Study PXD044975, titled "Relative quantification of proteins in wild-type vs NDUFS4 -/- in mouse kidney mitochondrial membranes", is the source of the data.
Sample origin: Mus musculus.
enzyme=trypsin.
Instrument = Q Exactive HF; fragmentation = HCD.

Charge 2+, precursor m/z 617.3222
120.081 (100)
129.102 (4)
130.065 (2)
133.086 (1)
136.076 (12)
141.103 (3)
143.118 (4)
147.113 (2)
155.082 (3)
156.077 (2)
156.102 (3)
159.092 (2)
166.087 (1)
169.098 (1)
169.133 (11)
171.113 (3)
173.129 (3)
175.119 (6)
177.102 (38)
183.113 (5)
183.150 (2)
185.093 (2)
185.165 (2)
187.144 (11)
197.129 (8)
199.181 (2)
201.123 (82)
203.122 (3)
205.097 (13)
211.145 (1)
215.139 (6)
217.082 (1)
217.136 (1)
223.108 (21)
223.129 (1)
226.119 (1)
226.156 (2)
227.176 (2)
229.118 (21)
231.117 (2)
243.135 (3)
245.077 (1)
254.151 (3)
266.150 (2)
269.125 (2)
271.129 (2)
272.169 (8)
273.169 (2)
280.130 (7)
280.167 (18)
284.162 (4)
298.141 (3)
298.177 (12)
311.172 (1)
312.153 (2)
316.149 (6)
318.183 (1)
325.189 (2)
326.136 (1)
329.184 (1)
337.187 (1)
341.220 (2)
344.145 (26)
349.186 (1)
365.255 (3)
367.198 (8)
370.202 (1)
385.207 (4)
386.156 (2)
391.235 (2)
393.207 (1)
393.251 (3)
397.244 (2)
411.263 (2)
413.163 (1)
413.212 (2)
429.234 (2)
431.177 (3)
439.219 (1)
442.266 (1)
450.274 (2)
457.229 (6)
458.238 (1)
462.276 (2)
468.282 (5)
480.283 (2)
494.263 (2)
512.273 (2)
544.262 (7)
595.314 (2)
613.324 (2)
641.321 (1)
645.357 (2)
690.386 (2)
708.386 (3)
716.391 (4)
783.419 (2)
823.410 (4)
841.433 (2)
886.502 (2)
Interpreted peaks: 223.108: y2+ | 280.130: y3+ | 393.207: y4+ | 494.263: y5+ | 690.386: y7+ | 229.118: b2+ | 344.145: b3+ | 457.229: b4+ | 544.262: b5+ | 641.321: b6+ | 841.433: b8+ | 205.097: y2-H2O+ | 326.136: b3-H2O+ | 439.219: b4-H2O+ | 823.410: b8-H2O+ | 201.123: a2+ | 316.149: a3+ | 429.234: a4+ | 613.324: a6+ | 143.118: int(IG-CO) | 169.133: int(PV-CO) | 171.113: int(IG) | 185.093: int(SP) | 187.144: int(TI-CO) | 197.129: int(PV) | 215.139: int(TI) | 266.150: int(SPV-H2O) | 280.167: int(LSP-H2O) | 284.162: int(SPV) | 298.177: int(LSP) | 318.183: int(IGF) | 385.207: int(SPVT) | 397.244: int(LSPV) | 411.263: int(PVTI) | 468.282: int(PVTIG) | 120.081: imm F
Putative peptide: DIDLSPVTIGFG
Probability: 0.99
Calculated mass: 1232.6289 Da | Precursor error: +0.8 ppm | Share of listed intensity explained: 67% | From protein: Cytochrome P450 2E1 (Cyp2e1, Q05421) | Observed mass: 1232.630 Da | Specificity: one end was not made by the enzyme | Residues the ladder does not order: D1-I2, F11-G12